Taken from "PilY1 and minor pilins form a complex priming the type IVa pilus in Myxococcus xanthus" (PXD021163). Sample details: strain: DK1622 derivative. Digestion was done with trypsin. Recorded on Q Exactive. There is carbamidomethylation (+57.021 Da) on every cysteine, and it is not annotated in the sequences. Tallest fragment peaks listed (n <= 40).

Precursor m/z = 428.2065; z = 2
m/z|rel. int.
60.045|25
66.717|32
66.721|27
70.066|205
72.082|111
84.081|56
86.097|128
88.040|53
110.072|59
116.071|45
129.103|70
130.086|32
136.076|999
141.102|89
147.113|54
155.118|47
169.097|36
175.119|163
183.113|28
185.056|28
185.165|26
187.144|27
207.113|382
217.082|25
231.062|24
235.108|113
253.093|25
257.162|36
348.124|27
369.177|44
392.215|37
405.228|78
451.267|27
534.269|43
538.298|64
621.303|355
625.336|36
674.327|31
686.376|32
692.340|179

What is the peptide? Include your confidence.
YASEMVR [99%]

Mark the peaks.
60.045 → imm(S)
72.082 → imm(V)
136.076 → imm(Y)
175.119 → y1
207.113 → a2
217.082 → internal-SE
235.108 → b2
257.162 → y2-NH3
348.124 → internal-SEM
405.228 → y3
534.269 → y4
621.303 → y5
674.327 → y6-H2O
692.340 → y6

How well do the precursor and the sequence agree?
With a calculated m/z of 428.2051, the error comes to +3.3 ppm.

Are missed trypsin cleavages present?
Zero.

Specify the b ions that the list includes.
b2.